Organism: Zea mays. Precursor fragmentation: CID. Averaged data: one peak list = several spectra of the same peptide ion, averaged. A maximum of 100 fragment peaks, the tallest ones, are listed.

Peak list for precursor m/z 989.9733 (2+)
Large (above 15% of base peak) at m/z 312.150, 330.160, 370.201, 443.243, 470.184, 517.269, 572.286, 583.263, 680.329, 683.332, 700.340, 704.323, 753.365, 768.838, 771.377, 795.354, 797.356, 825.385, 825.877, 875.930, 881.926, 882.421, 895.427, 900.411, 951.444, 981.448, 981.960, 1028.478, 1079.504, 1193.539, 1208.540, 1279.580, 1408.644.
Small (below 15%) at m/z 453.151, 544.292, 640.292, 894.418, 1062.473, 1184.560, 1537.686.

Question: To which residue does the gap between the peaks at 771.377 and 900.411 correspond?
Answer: Gap of 129.034 observed, consistent with residue mass 129.043 for glutamate (E).

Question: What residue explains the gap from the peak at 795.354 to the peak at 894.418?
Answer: Peak-to-peak difference 99.064; matches valine (V), residue mass 99.068.

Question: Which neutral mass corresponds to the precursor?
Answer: Take the m/z, subtract 1.00728, multiply what remains by 2, and you get 1977.932 Da.

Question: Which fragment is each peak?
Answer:
| m/z | ion |
|---|---|
| 370.201 | y3 |
| 517.269 | y4 |
| 680.329 | y5 |
| 795.354 | y6 |
| 894.418 | y7 |
| 951.444 | y8 |
| 1079.504 | y9 |
| 1208.540 | y10 |
| 1279.580 | y11 |
| 640.292 | y11^2 |
| 704.323 | y12^2 |
| 768.838 | y13^2 |
| 825.385 | y14^2 |
| 881.926 | y15^2 |
| 330.160 | b3 |
| 443.243 | b4 |
| 572.286 | b5 |
| 700.340 | b6 |
| 771.377 | b7 |
| 900.411 | b8 |
| 1028.478 | b9 |
| 1184.560 | b11 |
| 1062.473 | y9-17 |
| 312.150 | b3-18 |
| 753.365 | b7-18 |
| 882.421 | b8-18 |
| 544.292 | a5 |
| 981.448 | parent-17^2 |
| 825.877 | y14^2 iso1 |
| 981.960 | parent-17^2 iso1 |

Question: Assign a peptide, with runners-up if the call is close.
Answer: DTLIEQAEQGVDYFTIH, probability 99%

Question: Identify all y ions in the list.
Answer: y3, y4, y5, y6, y7, y8, y9, y10, y11, y12, y13, y14 and y15.

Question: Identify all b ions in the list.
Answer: b3, b4, b5, b6, b7, b8, b9 and b11.

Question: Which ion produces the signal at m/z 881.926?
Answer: The peak at m/z 881.926 comes from y15^2, that is, the last 15 residues (LIEQAEQGVDYFTIH), charge 2+.